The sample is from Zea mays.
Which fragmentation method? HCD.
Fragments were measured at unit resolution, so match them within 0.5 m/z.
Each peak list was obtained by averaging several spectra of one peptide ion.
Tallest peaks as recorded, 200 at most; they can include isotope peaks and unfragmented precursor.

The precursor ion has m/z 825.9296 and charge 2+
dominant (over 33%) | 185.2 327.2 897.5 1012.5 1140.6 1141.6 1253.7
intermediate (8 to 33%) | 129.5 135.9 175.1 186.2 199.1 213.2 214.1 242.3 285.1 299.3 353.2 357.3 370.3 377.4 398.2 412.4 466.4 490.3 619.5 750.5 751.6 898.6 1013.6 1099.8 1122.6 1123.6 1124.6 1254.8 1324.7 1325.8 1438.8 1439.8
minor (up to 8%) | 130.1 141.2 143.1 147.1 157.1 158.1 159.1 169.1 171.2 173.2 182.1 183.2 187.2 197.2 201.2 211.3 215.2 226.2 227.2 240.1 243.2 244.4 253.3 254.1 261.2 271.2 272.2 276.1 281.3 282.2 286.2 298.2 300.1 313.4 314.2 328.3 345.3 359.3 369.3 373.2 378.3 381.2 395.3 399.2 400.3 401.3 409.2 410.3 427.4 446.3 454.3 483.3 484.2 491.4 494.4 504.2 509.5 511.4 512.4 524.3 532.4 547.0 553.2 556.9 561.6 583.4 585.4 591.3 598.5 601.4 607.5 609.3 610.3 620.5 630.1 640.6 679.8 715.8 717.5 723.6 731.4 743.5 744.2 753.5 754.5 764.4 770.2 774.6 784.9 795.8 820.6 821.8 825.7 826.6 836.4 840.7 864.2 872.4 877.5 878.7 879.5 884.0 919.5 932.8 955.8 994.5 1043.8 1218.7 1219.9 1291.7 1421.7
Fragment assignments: 157.1 -> y1-H2O | 175.1 -> y1 | 185.2 -> a2 | 213.2 -> b2 | 276.1 -> y2 | 299.3 -> a3 | 327.2 -> b3 | 370.3 -> a4 | 377.4 -> y3 | 378.3 -> y3 iso1 | 381.2 -> b4-NH3 | 398.2 -> b4 | 399.2 -> b4 iso1 | 490.3 -> y4 | 491.4 -> y4 iso1 | 494.4 -> b5-NH3 | 511.4 -> b5 | 601.4 -> y5-H2O | 619.5 -> y5 | 620.5 -> y5 iso1 | 750.5 -> y6 | 751.6 -> y6 iso1 | 754.5 -> b7 | 897.5 -> y7 | 898.6 -> y7 iso1 | 994.5 -> y8-H2O | 1012.5 -> y8 | 1013.6 -> y8 iso1 | 1122.6 -> y9-H2O | 1123.6 -> y9-NH3 | 1124.6 -> y9-NH3 iso1 | 1140.6 -> y9 | 1141.6 -> y9 iso1 | 1253.7 -> y10 | 1254.8 -> y10 iso1 | 1324.7 -> y11 | 1325.8 -> y11 iso1 | 1421.7 -> y12-NH3 | 1438.8 -> y12 | 1439.8 -> y12 iso1
Best match: IVNALQDFMEITTR - 99%
PTMs: none
Elemental formula: C72H119N19O23S
Calculated monoisotopic mass: 1649.8447 Da
Share of listed intensity explained: 57%
Bond coverage: 12 of 13
Order taken from the database: I1-V2